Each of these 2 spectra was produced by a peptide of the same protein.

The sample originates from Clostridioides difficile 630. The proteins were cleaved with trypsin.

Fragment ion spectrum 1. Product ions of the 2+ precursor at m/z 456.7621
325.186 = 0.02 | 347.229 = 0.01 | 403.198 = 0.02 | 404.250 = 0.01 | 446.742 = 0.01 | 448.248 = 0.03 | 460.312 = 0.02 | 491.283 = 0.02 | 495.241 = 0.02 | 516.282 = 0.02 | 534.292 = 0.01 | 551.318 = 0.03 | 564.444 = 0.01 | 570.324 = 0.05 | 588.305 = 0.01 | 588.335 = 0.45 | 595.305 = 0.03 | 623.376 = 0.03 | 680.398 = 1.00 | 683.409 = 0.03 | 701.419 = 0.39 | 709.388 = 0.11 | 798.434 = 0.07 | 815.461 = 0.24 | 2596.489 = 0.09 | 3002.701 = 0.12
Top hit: PNLPSLGSK
Probability: 0.98
Not ruled out: -
Peak labels: 325.186 b3+ | 404.250 y4+ | 448.248 precursor-NH3++ | 491.283 y5+ | 570.324 y6-H2O+ | 588.335 y6+ | 683.409 y7-H2O+ | 701.419 y7+ | 798.434 y8-NH3+ | 815.461 y8+

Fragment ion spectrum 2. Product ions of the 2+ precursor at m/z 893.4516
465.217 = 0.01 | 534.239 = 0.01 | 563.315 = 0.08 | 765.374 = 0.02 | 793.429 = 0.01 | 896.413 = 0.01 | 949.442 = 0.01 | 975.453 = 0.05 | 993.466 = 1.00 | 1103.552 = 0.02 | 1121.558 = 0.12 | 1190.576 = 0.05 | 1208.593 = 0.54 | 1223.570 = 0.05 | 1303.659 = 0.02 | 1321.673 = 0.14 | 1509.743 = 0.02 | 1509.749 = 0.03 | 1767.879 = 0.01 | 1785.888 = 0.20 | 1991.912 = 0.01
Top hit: LYGMISKPMSDTSTVR
Probability: 0.99
Not ruled out: -
Peak labels: 465.217 b4+ | 563.315 y5+ | 765.374 y7+ | 793.429 b7+ | 896.413 y8+ | 975.453 y9-H2O+ | 993.466 y9+ | 1103.552 y10-H2O+ | 1121.558 y10+ | 1190.576 y11-H2O+ | 1208.593 y11+ | 1223.570 b11+ | 1303.659 y12-H2O+ | 1321.673 y12+ | 1509.743 y14+ | 1785.888 precursor+

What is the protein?
Peroxiredoxin (cotE, Q18BV5).

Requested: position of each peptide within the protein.
PNLPSLGSK (5-13), LYGMISKPMSDTSTVR (111-126).

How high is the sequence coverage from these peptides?
25 of 712 residues (4%).